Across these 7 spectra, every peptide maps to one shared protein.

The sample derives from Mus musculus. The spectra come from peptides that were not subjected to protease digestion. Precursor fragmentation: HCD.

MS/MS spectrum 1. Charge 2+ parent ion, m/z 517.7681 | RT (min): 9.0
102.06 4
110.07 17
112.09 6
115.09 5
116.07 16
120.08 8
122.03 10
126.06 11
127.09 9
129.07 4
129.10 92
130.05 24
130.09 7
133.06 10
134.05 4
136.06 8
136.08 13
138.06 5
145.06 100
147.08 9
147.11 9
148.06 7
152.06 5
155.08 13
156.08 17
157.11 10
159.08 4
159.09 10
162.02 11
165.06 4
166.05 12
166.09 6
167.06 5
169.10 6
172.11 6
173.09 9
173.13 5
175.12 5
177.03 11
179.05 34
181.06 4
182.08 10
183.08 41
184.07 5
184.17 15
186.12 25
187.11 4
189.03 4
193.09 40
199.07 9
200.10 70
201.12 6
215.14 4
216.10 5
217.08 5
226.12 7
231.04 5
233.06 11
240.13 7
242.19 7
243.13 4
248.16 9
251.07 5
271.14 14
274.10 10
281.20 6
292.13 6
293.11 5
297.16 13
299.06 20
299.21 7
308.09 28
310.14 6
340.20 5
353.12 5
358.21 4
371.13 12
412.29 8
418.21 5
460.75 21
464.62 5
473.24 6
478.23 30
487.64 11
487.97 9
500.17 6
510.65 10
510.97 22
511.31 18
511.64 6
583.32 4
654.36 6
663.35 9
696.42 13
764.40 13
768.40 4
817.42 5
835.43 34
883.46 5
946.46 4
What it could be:
  AQATGKPAQY	confident
Assignments: b2 200.10, b2-17 183.08, y8 835.43, y4 478.23, b3 271.14, y7 764.40, Imm-Y 136.08, PAQ internal 297.16, y1 182.08, y6 663.35, b7 654.36, y2-18 292.13, y2 310.14, y9-18^2+ 473.24, a2 172.11, y2-17 293.11, y8-18 817.42, ATGK internal 358.21, y9-17 946.46

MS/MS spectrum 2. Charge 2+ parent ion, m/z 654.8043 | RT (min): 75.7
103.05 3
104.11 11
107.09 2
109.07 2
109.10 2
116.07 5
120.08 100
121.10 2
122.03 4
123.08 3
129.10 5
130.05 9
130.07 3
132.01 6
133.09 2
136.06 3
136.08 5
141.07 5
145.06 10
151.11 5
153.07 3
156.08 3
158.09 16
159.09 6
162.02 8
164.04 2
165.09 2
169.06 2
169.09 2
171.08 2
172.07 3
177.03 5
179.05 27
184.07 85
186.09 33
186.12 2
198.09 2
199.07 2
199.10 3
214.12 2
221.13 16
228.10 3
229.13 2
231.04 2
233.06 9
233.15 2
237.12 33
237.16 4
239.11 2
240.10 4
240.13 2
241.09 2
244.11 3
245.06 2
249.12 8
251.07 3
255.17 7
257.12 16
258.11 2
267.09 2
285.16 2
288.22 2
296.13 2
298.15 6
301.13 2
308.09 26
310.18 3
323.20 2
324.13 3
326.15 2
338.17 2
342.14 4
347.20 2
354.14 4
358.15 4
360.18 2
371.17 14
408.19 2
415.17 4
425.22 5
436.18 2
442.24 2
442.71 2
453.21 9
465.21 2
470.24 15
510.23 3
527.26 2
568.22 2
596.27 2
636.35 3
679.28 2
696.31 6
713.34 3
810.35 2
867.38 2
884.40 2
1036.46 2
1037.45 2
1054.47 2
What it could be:
  NAANVGWNGSTFA	confident
Assignments: Imm-F 120.08, y2 237.12, b2 186.09, TF-28 internal 221.13, b3 257.12, a2 158.09, b5 470.24, b4 371.17, GS internal 145.06, b5-17 453.21, TF internal 249.12, b7-17 696.31, Imm-W 159.09, b3-17 240.10, b4-17 354.14, GWNG internal 415.17, GWN internal 358.15, b6-17 510.23, NG internal 172.07, b7 713.34, GW internal 244.11, b3-18 239.11, a3 229.13, b11-18 1054.47, b9 884.40, a5 442.24, NV internal 214.12, b6 527.26, y3 338.17, y6 596.27, NV-28 internal 186.12, b9-17 867.38, b2-17 169.06, ANV internal 285.16, WN internal 301.13, b8-17 810.35

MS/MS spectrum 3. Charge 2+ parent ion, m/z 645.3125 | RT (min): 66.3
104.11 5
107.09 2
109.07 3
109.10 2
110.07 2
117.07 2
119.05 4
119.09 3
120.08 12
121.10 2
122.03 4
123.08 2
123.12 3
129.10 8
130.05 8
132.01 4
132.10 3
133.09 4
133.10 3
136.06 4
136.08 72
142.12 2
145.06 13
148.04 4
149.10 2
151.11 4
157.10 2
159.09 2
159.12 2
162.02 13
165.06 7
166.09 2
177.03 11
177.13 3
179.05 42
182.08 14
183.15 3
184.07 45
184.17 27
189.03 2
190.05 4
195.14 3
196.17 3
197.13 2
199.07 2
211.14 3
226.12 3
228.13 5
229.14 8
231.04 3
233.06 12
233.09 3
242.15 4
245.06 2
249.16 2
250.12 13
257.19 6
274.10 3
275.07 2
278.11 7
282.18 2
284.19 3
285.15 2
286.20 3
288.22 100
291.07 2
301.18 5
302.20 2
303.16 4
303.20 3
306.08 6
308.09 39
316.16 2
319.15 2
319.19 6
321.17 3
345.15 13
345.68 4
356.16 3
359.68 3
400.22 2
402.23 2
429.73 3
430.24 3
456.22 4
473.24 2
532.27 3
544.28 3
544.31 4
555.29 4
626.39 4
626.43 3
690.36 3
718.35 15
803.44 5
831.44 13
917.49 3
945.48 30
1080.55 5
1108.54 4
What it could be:
  SPDRVYINYY	confident
Assignments: Imm-Y 136.08, b8 945.48, b6 718.35, y1 182.08, y2 345.15, b7 831.44, a7 803.44, a9 1080.55, b4 456.22, b5 555.29, b9 1108.54, a8 917.49, a6 690.36, b6^2+ 359.68, b8^2+ 473.24, a2 157.10

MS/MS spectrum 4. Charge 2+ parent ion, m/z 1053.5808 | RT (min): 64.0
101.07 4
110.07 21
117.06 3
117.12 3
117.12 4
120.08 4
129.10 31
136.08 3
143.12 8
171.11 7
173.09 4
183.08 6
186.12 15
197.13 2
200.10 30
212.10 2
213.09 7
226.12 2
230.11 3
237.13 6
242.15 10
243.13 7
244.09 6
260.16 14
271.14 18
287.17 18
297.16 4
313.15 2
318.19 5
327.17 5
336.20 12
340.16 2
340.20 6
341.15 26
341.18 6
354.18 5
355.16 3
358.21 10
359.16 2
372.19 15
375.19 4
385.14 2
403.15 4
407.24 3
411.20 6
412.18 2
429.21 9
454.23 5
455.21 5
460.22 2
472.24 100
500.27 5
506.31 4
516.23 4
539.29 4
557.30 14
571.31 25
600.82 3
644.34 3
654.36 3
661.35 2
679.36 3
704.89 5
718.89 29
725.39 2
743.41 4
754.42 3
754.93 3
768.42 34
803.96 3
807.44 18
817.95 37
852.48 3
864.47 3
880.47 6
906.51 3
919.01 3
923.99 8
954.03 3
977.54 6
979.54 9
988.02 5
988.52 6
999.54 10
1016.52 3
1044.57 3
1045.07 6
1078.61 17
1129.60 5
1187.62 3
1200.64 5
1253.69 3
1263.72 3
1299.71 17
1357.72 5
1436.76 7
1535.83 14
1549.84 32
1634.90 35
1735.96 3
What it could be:
  AQATGKPAQYIAVHVVPDQL	confident
Assignments: y4 472.24, b16^2+ 817.95, b16 1634.90, b15^2+ 768.42, y14 1549.84, b2 200.10, b14^2+ 718.89, PDQ internal 341.15, y5 571.31, Imm-H 110.07, y7 807.44, b3 271.14, TGK internal 287.17, b13 1299.71, b4 372.19, GK internal 186.12, y2 260.16, b15 1535.83, b6 557.30, VHV internal 336.20, ATGK internal 358.21, y2-18 242.15, b5 429.21, b18^2+ 923.99, AV-28 internal 143.12, y2-17 243.13, b14 1436.76, AV internal 171.11, PD internal 213.09, a10 988.52, b5-18 411.20, b2-17 183.08, DQ internal 244.09, VH internal 237.13, precursor-18^2+ iso1 1045.07, y9 977.54, y4-17 455.21, y4-18 454.23, b19^2+ 988.02, b11 1129.60, b4-18 354.18, b12 1200.64, b6-18 539.29, Imm-Q 101.07, PAQ internal 297.16, y3 375.19, AT internal 173.09, y8 906.51, y18^2+ 954.03, b12^2+ 600.82, PAQYIA internal 644.34, b7 654.36, precursor-18^2+ 1044.57, b4-17 355.16, b10 1016.52, AVHV internal 407.24, y11 1253.69, ATG internal 230.11, Imm-Y 136.08, PAQY internal 460.22, b8 725.39, ATG-18 internal 212.10, VP internal 197.13, b5-17 412.18

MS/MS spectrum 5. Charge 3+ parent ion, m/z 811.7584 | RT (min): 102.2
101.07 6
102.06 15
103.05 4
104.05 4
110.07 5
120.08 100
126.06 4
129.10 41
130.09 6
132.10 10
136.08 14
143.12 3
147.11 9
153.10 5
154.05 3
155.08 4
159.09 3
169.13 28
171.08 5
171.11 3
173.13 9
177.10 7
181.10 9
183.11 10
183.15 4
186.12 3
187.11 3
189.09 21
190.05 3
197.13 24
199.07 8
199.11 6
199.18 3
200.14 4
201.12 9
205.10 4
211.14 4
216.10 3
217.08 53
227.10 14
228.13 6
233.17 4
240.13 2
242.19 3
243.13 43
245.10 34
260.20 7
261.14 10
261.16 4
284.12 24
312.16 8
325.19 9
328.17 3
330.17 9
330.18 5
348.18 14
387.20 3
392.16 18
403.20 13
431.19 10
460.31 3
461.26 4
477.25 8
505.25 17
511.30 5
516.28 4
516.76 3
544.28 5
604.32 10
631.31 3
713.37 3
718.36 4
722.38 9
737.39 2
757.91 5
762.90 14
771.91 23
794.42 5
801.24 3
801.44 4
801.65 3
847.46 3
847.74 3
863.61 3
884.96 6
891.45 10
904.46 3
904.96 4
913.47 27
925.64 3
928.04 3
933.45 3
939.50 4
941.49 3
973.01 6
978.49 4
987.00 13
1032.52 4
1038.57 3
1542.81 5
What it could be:
  PM(+15.99)FIVNTNVPRASVPEGFLSEL	confident
Assignments: Imm-F 120.08, SE internal 217.08, y2-18 243.13, b2 245.10, VP-28 internal 169.13, b17^2+ 913.47, VP internal 197.13, PEG internal 284.12, b14^2+ 771.91, SE-28 internal 189.09, b3 392.16, b4 505.25, Imm-E 102.06, y3 348.18, b14-18^2+ 762.90, PE internal 227.10, b18^2+ 987.00, b5 604.32, LS-18 internal 183.11, PEGF internal 431.19, y8 891.45, y2 261.14, y1 132.10, b13^2+ 722.38, LS-28 internal 173.13, LS internal 201.12, b2-64 181.10, y3-18 330.17, a4 477.25, SE-18 internal 199.07, GF-28 internal 177.10, PE-28 internal 199.11, b16^2+ 884.96, PRASV internal 511.30, b14 1542.81, PEGFL internal 544.28, y4 461.26, Imm-M 104.05, GF internal 205.10, b9 1032.52, FI-28 internal 233.17, b17-17^2+ 904.96, b6 718.36, FI internal 261.16, b18-17^2+ 978.49, b3-64 328.17, b13-18^2+ 713.37, NT internal 216.10, b8 933.45, PEGFLS internal 631.31, b17-18^2+ 904.46, SV internal 187.11

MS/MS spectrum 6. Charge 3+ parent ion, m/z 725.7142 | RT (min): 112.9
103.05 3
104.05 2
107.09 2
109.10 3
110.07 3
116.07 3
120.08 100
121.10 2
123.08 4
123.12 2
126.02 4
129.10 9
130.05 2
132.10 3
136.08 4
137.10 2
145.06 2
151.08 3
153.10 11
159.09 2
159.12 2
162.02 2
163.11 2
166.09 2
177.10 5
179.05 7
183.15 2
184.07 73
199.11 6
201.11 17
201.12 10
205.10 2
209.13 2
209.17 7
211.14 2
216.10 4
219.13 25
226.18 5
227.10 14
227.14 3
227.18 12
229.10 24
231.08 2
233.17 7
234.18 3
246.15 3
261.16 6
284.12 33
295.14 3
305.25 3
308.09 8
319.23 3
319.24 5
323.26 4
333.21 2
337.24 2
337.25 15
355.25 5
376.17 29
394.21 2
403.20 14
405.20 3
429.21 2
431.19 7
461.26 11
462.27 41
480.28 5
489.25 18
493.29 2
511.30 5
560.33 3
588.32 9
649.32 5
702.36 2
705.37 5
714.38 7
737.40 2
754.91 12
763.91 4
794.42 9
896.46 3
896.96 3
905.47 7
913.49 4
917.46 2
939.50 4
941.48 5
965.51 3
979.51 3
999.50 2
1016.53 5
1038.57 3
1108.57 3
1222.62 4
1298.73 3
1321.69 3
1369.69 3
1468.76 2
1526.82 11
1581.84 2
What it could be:
  PMFIVNTNVPRASVPEGFLS	confident
Assignments: Imm-F 120.08, PEG internal 284.12, b3 376.17, y2 219.13, b2 229.10, b4 489.25, a2 201.11, PE internal 227.10, b14-18^2+ 754.91, a4 461.26, b14 1526.82, y2-18 201.12, y15^2+ 794.42, b5 588.32, PEGF internal 431.19, b17^2+ 905.47, b13^2+ 714.38, FI-28 internal 233.17, FI internal 261.16, PE-28 internal 199.11, b9 1016.53, b13-18^2+ 705.37, GF-28 internal 177.10, y6 649.32, PRASV internal 511.30, b14^2+ 763.91, NT internal 216.10, b17-17^2+ 896.96, a5 560.33, y18-17^2+ 965.51, b17-18^2+ 896.46, y14^2+ 737.40, b9-17 999.50, Imm-M 104.05, VNTN internal 429.21, b6 702.36, GF internal 205.10, b8 917.46

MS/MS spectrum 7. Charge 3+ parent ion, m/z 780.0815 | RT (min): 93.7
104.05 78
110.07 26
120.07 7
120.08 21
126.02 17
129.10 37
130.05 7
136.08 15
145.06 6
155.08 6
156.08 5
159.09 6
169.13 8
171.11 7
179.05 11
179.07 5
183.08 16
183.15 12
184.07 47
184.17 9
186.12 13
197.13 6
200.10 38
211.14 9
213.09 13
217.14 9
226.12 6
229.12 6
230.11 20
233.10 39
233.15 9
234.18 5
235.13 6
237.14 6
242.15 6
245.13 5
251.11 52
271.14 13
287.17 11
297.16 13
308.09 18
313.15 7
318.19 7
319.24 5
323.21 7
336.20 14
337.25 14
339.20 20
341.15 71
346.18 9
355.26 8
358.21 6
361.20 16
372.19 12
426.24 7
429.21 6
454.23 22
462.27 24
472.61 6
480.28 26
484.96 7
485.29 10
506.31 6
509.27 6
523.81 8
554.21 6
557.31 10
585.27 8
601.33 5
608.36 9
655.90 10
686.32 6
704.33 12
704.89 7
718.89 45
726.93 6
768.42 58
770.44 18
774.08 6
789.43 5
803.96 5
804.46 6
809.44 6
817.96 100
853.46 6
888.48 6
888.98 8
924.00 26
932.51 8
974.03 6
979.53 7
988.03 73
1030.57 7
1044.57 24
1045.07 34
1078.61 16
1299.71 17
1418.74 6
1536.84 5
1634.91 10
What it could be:
  AQATGKPAQYIAVHVVPDQLMT	confident
Assignments: b16^2+ 817.96, Imm-M 104.05, b19^2+ 988.03, PDQ internal 341.15, b15^2+ 768.42, y2 251.11, b14^2+ 718.89, y2-18 233.10, b2 200.10, b20^2+ iso1 1045.07, Imm-H 110.07, b18^2+ 924.00, b20^2+ 1044.57, PDQL internal 454.23, ATG internal 230.11, b13 1299.71, b2-17 183.08, Imm-Y 136.08, VHV internal 336.20, PAQ internal 297.16, PD internal 213.09, b3 271.14, GK internal 186.12, b4 372.19, y6 704.33, TGK internal 287.17, b6 557.31, b16 1634.91, LM-28 internal 217.14, y3-18 346.18, PDQLM internal 585.27, VP-28 internal 169.13, y1 120.07, AV internal 171.11, b14-18 1418.74, b9 853.46, y6-18 686.32, b5 429.21, VP internal 197.13, VH internal 237.14, ATGK internal 358.21, precursor-18^3+ 774.08, QL internal 242.15, b16-17^2+ 809.44, LM internal 245.13

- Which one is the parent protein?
  Macrophage migration inhibitory factor (Mif, P34884).

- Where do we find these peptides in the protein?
  PMFIVNTNVPRASVPEGFLS (2-21), PMFIVNTNVPRASVPEGFLSEL (2-23), AQATGKPAQY (28-37), AQATGKPAQYIAVHVVPDQL (28-47), AQATGKPAQYIAVHVVPDQLMT (28-49), SPDRVYINYY (91-100), NAANVGWNGSTFA (103-115).

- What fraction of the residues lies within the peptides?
  Residues covered: 67; residues in the protein: 115; coverage: 58%.